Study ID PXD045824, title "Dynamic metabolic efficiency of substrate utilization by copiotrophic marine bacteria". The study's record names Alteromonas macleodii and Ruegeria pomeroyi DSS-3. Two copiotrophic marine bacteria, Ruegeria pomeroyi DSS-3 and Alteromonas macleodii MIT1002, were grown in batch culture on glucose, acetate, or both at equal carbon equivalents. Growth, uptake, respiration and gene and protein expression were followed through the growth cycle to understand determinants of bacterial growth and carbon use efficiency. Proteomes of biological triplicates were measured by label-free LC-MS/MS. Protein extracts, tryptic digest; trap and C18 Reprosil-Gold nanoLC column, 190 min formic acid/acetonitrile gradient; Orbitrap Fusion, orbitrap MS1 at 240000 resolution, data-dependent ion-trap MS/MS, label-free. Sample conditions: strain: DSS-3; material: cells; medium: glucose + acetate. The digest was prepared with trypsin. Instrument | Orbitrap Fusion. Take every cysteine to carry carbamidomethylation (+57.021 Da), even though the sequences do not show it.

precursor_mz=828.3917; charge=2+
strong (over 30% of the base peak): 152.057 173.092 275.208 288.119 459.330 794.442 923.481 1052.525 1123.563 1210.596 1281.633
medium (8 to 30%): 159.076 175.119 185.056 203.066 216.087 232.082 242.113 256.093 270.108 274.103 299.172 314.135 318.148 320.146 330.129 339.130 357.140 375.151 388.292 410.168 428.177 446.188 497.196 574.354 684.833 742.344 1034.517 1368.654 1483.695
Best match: TADSASAEEGYDALKK
ID confidence: 0.99
Theoretical neutral mass: 1654.7686 Da; Precursor error: +0.1 ppm; Explained intensity: 82%; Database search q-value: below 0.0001; Protein's organism: Ruegeria pomeroyi; Residues the ladder does not order: T1-A2, G10-Y11
Peak labels: 275.21 (y2), 388.29 (y3), 459.33 (y4), 574.35 (y5), 794.44 (y7), 923.48 (y8), 1052.53 (y9), 1123.56 (y10), 1210.60 (y11), 1281.63 (y12), 1368.65 (y13), 684.83 (y13^2+), 1483.70 (y14), 742.34 (y14^2+), 173.09 (b2), 288.12 (b3), 375.15 (b4), 446.19 (b5), 1034.52 (y9-18), 270.11 (b3-18), 357.14 (b4-18), 428.18 (b5-18), 159.08 (internal-SA), 185.06 (internal-DS-18), 203.07 (internal-DS), 256.09 (internal-ADS-18), 274.10 (internal-ADS), 330.13 (internal-AEE)